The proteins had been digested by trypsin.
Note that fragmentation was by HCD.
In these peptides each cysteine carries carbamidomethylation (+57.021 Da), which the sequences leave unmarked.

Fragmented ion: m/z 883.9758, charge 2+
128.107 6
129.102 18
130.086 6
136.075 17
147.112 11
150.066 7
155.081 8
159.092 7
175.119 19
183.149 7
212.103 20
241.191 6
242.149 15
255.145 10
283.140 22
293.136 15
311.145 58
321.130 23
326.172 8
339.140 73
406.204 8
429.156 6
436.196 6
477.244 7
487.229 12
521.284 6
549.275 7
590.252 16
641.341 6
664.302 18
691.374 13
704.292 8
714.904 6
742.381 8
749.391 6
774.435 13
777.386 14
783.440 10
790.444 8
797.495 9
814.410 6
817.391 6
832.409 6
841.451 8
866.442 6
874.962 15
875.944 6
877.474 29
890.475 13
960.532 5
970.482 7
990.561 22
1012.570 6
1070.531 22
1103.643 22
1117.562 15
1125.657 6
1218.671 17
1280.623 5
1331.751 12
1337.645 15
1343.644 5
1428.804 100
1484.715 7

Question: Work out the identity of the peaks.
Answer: 175.119 y1 +R; 406.204 y4 +SGS; 477.244 y5 +A; 691.374 y7 +TL; 790.444 y8 +V; 877.474 y9 +S; 990.561 y10 +L; 1103.643 y11 +L; 1218.671 y12 +D; 1331.751 y13 +L; 1428.804 y14 +P; 714.904 y14 2+; 783.440 y15 2+ +H; 339.140 b4; 436.196 b5 +P; 549.275 b6 +L; 664.302 b7 +D; 777.386 b8 +L; 890.475 b9 +L; 774.435 y15-H2O 2+; 321.130 b4-H2O; 311.145 a4; 521.284 a6; 749.391 a8; 874.962 precursor-H2O 2+; 326.172 int PLD

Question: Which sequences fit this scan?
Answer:
* GGSHPLDLLSVTLASGSR (prob. 0.99)